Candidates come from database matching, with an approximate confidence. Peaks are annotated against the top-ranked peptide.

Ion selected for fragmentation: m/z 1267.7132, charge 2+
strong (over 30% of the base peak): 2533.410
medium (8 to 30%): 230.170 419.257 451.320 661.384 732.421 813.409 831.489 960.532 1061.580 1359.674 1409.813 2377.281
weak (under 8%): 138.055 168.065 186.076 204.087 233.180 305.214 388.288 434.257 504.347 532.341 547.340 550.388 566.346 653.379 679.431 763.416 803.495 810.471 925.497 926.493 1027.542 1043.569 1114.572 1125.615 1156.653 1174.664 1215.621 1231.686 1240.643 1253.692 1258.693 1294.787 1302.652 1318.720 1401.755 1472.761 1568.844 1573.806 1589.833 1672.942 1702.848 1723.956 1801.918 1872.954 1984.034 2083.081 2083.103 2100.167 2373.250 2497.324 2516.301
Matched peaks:
- y1+, 451.320
- b7+, 1409.813
- y4+, 810.471
- y7+, 1125.615
- intact tag, 305.214
- b6+, 1294.787
- b4+, 763.416
- y2+, 550.388
- y8+, 1240.643
- y9+, 1672.942
- b1+, 434.257
- b2+, 547.340
- y5+, 925.497
- y3+, 679.431
Rank 1: [+304.2071]-ELSEVK[+304.2071]DSLDMEVK[+304.2071] - 0.99
Mods: a TMTpro tag on the N-terminus, a TMTpro tag on K6 and a TMTpro tag on K14
Molecular formula: C92[13C]21H191N19[15N]6O36S
Theoretical neutral mass: 2533.4131 Da
Precursor error: -0.5 ppm
Intensity explained: 17%
Backbone bonds with an ion: 11 of 13
Source protein: Endophilin-A1 (Sh3gl2, O35179)
Taxon: Rattus norvegicus
Residues the ladder does not order: S3-E4, S8-L9
Likely co-fragmented peptide: [+304.2071]-NLEAVETLGSTSTIC[+57.0215]SDK[+304.2071]/2 at m/z 1267.17, with b2+ 532.341, y2+ 566.346, y3+ 653.379, b3+ 661.384, b4+ 732.421, y4+ 813.409, b5+ 831.489, y5+ 926.493, b6+ 960.532, y6+ 1027.542, b7+ 1061.580, y7+ 1114.572, b8+ 1174.664, y8+ 1215.621, b9+ 1231.686, y9+ 1302.652, b10+ 1318.720, y10+ 1359.674, y11+ 1472.761, y12+ 1573.806, y13+ 1702.848, y14+ 1801.918, y15+ 1872.954

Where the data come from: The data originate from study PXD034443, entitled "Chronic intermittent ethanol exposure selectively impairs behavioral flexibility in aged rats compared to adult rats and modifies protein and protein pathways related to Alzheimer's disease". Species: Rattus norvegicus. Recorded for this sample: material: hippocampus; time: young adult (8 weeks old at start); tmt mix: ethanol gavage and water gavage rats; fraction: 22. Cleavage enzyme: trypsin. Mass spectrometer: Q Exactive HF.